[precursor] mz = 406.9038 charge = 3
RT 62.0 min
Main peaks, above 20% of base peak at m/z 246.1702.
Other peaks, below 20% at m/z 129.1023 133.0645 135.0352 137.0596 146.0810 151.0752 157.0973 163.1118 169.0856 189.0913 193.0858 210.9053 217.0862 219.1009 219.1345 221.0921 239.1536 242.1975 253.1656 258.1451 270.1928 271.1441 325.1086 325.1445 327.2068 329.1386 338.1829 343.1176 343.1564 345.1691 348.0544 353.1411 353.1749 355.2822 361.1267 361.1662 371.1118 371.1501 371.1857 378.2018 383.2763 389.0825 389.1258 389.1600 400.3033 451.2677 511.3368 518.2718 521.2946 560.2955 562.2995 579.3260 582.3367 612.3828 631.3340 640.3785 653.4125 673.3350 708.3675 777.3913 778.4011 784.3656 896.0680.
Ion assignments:
- y2, 338.1829
- y3, 451.2677
- y4, 579.3260
- y5, 708.3675
- b2, 270.1928
- b3, 383.2763
- b4, 511.3368
- b5, 640.3785
- y4-17, 562.2995
- b2-17, 253.1656
- a2, 242.1975
- a3, 355.2822
- a5, 612.3828
Top candidate: RLIQEQLRY
Probability: 0.60
Alternative assignments: RLLQEQLRY - 0.40
These differ only by I and L, which have the same mass.
Measured neutral mass: 1217.690 Da

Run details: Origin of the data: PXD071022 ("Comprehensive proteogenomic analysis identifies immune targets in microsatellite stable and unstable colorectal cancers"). The origin of the sample is Homo sapiens. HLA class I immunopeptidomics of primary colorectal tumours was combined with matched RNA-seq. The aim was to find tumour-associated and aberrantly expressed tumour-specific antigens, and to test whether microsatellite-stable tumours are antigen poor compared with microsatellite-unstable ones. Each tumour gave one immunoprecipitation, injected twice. The sample: material: primary tumor tissue (colon); clinical group: mucinous adenocarcinoma; extract: HLA class I peptides (W6/32 immunoprecipitation). Protease digestion: not performed. Spectrometer: Orbitrap Ascend.